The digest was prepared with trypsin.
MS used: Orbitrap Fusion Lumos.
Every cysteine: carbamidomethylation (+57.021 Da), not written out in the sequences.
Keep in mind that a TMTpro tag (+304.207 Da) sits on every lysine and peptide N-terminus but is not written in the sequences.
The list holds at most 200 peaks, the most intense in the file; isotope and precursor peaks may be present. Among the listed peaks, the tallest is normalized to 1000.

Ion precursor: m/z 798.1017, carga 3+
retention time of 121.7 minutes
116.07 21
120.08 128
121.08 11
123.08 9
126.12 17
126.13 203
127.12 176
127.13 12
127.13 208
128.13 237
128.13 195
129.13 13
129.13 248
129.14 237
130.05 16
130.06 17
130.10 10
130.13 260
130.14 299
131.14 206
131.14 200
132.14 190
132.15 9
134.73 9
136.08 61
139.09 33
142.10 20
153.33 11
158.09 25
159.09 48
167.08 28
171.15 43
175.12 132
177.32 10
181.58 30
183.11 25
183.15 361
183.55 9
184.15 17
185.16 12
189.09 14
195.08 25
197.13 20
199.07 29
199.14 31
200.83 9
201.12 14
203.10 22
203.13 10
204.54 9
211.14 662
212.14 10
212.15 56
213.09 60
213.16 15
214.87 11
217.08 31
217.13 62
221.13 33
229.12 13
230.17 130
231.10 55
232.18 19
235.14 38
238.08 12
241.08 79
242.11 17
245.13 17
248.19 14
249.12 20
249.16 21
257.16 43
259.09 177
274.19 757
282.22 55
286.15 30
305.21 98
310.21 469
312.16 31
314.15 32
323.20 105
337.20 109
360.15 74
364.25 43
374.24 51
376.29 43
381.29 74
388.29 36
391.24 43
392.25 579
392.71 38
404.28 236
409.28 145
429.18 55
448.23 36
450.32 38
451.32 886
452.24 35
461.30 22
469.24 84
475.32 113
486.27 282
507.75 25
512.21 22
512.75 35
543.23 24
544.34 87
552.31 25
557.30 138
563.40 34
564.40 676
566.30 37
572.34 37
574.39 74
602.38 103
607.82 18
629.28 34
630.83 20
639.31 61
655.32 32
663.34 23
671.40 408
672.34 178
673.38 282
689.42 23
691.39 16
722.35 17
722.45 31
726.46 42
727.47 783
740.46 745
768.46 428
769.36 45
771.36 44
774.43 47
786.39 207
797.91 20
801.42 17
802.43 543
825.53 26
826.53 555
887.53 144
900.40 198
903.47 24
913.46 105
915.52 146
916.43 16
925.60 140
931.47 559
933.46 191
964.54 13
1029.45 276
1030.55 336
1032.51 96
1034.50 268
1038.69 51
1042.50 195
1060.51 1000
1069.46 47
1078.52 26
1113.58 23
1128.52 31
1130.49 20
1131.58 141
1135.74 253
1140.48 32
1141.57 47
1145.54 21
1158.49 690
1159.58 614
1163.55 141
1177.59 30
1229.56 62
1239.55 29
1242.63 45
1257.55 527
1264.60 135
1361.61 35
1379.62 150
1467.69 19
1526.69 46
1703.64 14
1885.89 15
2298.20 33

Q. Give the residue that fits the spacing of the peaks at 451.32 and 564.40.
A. The difference is 113.08, which corresponds to leucine or isoleucine (L/I), residue mass 113.08.

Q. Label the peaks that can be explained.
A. y1 +K 451.32 | y2 +L 564.40 | y3 +Y 727.47 | y4 +V 826.53 | y5 +V 925.60 | y6 +L 1038.69 | y7 +P 1135.74 | b1 +V 404.28 | b2 +A 475.32 | b4 +S[Phospho]E 771.36 | b5 +E 900.40 | b6 +E 1029.45 | b7 +E 1158.49 | b8 +V 1257.55 | b10 +PL 1467.69 | b3-H3PO4 544.34 | b4-H3PO4 673.38 | b5-H3PO4 802.43 | b6-H3PO4 931.47 | b7-H3PO4 1060.51 | b7-H2O 1140.48 | b8-H3PO4 1159.58 | b8-H2O 1239.55 | a1 376.29 | a7 1130.49 | a8 1229.56 | int. VV-CO 171.15 | int. PL-CO 183.15 | int. LV-CO 185.16 | int. VP 197.13 | int. VV 199.14 | int. EV-CO 201.12 | int. PL 211.14 | int. LV 213.16 | int. EV 229.12 | int. EE-CO 231.10 | int. EE-H2O 241.08 | int. EE 259.09 | int. VPL 310.21 | int. VPLV 409.28 | int. PLVVY 572.34 | Imm-Y 136.08 | tag ion 305.21 | reporter 126.12 | reporter 126.13 | reporter 127.12 | reporter 127.13 | reporter 127.13 | reporter 128.13 | reporter 128.13 | reporter 129.13 | reporter 129.13 | reporter 129.14 | reporter 130.13 | reporter 130.14 | reporter 131.14 | reporter 131.14 | reporter 132.14 | reporter 132.15 | int. PL-CO M+1 184.15 | int. PL M+1 212.15

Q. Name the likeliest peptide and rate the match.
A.
#1 VAS[Phospho]EEEEVPLVVYLK (99%)

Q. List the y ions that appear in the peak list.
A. y1, y2, y3, y4, y5, y6 and y7.

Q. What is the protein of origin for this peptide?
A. Synaptopodin (Synpo, Q8CC35), residues 256 to 270.

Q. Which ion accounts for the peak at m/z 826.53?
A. Ion: y4. m/z: 826.53. Corresponds to the last 4 residues (VYLK), charge 1+.